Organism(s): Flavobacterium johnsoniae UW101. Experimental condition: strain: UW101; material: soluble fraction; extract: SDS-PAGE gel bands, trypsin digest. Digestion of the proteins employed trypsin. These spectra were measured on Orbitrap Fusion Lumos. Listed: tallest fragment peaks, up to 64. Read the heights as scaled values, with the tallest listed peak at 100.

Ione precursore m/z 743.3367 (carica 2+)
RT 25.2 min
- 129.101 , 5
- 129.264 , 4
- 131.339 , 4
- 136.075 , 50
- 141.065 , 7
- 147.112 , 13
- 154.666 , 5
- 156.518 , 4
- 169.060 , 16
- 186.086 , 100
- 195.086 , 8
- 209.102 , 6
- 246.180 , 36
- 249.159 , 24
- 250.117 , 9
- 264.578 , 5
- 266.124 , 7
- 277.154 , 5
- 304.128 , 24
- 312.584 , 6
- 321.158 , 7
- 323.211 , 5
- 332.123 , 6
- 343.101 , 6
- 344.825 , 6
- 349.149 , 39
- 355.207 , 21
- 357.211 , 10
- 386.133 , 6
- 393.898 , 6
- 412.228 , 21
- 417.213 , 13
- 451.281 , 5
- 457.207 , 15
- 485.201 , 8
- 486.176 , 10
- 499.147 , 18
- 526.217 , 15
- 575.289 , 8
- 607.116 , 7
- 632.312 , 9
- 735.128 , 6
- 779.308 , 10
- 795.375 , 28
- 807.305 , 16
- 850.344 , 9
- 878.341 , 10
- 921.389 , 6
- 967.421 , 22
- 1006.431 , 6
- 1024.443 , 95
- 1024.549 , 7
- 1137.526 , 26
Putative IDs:
- ANYLGGN[+0.9840]YGYGHAK - 0.98
PTMs: deamidation on N7
Error: -6.5 ppm
Share of listed intensity explained: 63%
Neutral mass: 1484.659 Da
Order not shown by the fragments: A1-N2, G6-N7, H12-A13
Assigned peaks:
- 129.101: y1-H2O
- 136.075: imm. Y
- 147.112: y1
- 169.060: b2-NH3
- 186.086: b2
- 195.086: internal GH
- 209.102: internal HA
- 249.159: internal YL-CO
- 266.124: internal GHA
- 277.154: internal YL
- 321.158: a3
- 332.123: b3-NH3
- 349.149: b3
- 355.207: y3
- 412.228: y4
- 575.289: y5
- 632.312: y6
- 795.375: y7
- 967.421: y9
- 1024.443: y10
- 1137.526: y11